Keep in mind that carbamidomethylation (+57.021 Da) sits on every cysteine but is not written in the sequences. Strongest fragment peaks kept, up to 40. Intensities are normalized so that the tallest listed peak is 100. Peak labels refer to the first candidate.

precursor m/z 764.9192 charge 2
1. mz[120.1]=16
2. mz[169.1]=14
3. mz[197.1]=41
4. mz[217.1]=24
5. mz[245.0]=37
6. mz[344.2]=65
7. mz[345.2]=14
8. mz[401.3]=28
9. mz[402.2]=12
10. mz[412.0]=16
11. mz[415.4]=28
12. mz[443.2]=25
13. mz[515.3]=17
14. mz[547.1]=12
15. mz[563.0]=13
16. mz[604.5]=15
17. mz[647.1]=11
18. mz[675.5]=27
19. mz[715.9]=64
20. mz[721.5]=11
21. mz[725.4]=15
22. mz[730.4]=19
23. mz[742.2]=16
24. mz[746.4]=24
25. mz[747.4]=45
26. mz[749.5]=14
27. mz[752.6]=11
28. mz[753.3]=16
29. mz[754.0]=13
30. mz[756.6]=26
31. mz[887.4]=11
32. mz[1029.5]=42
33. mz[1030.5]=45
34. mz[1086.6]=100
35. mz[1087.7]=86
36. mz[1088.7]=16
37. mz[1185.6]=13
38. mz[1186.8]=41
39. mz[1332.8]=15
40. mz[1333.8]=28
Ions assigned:
immonium F	120.1
a2	169.1
b2	197.1
b3	344.2
b4	443.2
y10++	515.3
y6	604.5
y7	675.5
y14++	715.9
y8	746.4
y10	1029.5
y11	1086.6
y11 isotope	1087.7
y12	1185.6
y13	1332.8
Assignment: VPFVGPWAAGTGITR, probability 99%
PTMs: none; Monoisotopic mass: 1527.8198 Da; Matched intensity: 52%; Backbone bonds with an ion: 8 of 14

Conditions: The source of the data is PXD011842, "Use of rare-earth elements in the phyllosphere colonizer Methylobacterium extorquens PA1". The sample originates from Methylorubrum extorquens PA1. Cells lysed in 8 M urea by sonication, reduced with TCEP, alkylated with iodoacetamide, trypsin-digested, C18-desalted; nanoLC on a 50 cm EASY-Spray C18 column, Orbitrap Fusion DDA top-speed with HCD and ion-trap MS2. The sample: strain: PA1; material: bacterial cells; setting: in planta (Arabidopsis thaliana phyllosphere). The protease used was trypsin. Acquisition details: instrument Orbitrap Fusion, fragmentation HCD. Low-resolution MS/MS; allow 0.5 m/z on fragment masses.